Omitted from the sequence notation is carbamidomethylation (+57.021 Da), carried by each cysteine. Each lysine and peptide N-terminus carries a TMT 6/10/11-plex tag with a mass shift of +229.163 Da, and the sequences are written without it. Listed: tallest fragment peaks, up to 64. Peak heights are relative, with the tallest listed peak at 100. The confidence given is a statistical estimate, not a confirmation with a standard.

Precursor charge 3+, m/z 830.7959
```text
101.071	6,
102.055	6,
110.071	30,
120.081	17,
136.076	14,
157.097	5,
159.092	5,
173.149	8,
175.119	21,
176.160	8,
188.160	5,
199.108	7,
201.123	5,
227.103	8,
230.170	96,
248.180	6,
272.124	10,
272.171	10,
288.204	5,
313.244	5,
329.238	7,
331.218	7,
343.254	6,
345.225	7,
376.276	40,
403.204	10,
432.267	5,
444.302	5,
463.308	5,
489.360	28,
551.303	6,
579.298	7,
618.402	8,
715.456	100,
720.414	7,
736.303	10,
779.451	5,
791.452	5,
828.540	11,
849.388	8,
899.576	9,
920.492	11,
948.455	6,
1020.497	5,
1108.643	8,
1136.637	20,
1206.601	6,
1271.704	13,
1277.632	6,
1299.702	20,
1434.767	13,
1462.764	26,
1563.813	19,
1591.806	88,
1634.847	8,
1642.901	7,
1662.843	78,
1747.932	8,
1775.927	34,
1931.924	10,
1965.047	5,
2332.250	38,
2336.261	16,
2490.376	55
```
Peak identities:
| m/z | ion |
|---|---|
| 376.28 | y1 +K |
| 489.36 | y2 +L |
| 618.40 | y3 +E |
| 715.46 | y4 +P |
| 828.54 | y5 +L |
| 899.58 | y6 +A |
| 579.30 | b3 +GYE |
| 1136.64 | b6 +AKE |
| 1299.70 | b7 +Y |
| 1462.76 | b8 +Y |
| 1591.81 | b9 +E |
| 1662.84 | b10 +A |
| 1775.93 | b11 +L |
| 551.30 | a3 |
| 1108.64 | a6 |
| 1271.70 | a7 |
| 1434.77 | a8 |
| 1563.81 | a9 |
| 1634.85 | a10 |
| 1747.93 | a11 |
| 2490.38 | parent |
| 199.11 | int. PE-CO |
| 227.10 | int. PE |
| 102.06 | immonium E |
| 136.08 | immonium Y |
| 230.17 | tag ion |
Interpretation: GYEAKEYYEALPELK
Assignment confidence: confident
Other contenders: none close
Modified residues: only the fixed ones
Formula: C108[13C]12H183N20[15N]3O33
Backbone bonds with an ion: 10 of 14
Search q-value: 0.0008
From protein: Glycogen phosphorylase, liver form (PYGL, P06737)
Species: Homo sapiens
Precursor neutral mass: 2489.366 Da
Stretches of unproven order: G1-E3, A4-E6

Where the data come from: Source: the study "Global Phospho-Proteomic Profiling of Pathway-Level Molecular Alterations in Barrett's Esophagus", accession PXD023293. The sample under study is from Homo sapiens. Sample conditions: material: esophageal biopsy; multiplexed: Barrett's esophagus, paired adjacent normal and non-Barrett's control biopsies. Digestion enzyme: trypsin. MS instrument: Q Exactive HF-X. Processing: isotope clusters collapsed and converted to charge 1; other peaks left as measured.